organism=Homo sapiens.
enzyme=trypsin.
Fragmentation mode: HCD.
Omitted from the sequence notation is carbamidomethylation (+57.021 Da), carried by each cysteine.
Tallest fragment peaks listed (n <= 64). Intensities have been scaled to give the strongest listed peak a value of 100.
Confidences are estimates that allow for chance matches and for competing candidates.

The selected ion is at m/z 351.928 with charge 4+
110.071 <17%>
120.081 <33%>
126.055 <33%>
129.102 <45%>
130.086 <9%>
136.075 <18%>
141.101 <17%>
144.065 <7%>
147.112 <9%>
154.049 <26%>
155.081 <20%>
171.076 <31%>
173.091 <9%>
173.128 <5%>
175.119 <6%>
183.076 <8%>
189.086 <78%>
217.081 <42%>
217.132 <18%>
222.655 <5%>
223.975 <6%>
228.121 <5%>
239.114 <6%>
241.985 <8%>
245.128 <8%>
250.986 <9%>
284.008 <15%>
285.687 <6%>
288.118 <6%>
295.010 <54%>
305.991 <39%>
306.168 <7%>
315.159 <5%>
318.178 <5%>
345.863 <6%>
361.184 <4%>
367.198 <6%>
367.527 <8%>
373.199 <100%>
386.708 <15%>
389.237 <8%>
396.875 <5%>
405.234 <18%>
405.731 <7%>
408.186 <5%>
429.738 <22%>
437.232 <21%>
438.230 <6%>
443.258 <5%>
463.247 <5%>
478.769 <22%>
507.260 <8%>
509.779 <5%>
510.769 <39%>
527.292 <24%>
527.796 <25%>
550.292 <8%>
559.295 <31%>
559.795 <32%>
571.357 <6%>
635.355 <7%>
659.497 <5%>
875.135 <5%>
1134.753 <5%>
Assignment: SEAPFTHKVNM(+15.99)K - firm
Matched intensity: 60%
Cleavages seen: 9 of 11
Protein: Nexilin (NEXN, Q0ZGT2)
Location: 503-514
Organism: Homo sapiens
Neutral mass: 1403.683 Da
Labelled peaks:
* 373.199 = y9+++
* 189.086 = a2
* 129.102 = y1-H2O
* 217.081 = b2
* 510.769 = y8++
* 120.081 = Imm-F
* 559.795 = y9++ M+1
* 559.295 = y9++
* 527.796 = y9-CH4SO++ M+1
* 527.292 = y9-CH4SO++
* 478.769 = y8-CH4SO++
* 437.232 = y7++
* 405.234 = y7-CH4SO++
* 217.132 = int. PF-CO
* 110.071 = Imm-H
* 386.708 = y6++
* 147.112 = y1
* 130.086 = y1-NH3
* 507.260 = y4
* 245.128 = int. PF
* 550.292 = y9-H2O++
* 635.355 = y5
* 239.114 = int. TH
* 288.118 = b3
* 571.357 = y5-CH4SO
* 408.186 = y3
* 396.875 = y10+++
* 318.178 = y5++
* 443.258 = y4-CH4SO